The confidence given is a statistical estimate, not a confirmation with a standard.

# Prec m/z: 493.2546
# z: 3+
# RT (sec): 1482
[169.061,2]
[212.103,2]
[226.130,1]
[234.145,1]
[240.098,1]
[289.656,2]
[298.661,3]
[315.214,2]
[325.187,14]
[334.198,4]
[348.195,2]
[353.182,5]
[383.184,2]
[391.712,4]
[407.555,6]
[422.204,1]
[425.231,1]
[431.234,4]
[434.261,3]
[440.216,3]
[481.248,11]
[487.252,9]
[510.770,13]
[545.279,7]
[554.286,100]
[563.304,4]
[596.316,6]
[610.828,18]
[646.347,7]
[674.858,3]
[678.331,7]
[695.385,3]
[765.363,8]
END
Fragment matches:
y2 234.145
y4 434.261
y5 563.304
y6 678.331
y7 765.363
y7++ 383.184
y9++ 510.770
y10++ 554.286
y11++ 610.828
y11+++ 407.555
y12++ 646.347
y12+++ 431.234
y13++ 674.858
y10-H2O++ 545.279
b2-H2O 169.061
b3-H2O 240.098
b4-H2O 353.182
b5-H2O 440.216
b6-H2O 596.316
b6-H2O++ 298.661
b7-H2O 695.385
b7-H2O++ 348.195
b8-H2O++ 391.712
parent-H2O+++ 487.252
Peptide matches: {"EGALSRVSDESLSK": "99%"}
Modifications: none; Chemical formula: C60H104N18O25; Monoisotopic mass: 1476.7420 Da; Error: -0.0 ppm; Neutral mass: 1476.742 Da

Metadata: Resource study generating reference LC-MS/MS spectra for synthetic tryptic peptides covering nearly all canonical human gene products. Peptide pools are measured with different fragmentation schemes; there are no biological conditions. Conditions of this sample: run type: standard. Precursor fragmentation: HCD. Origin: chemical peptide synthesis.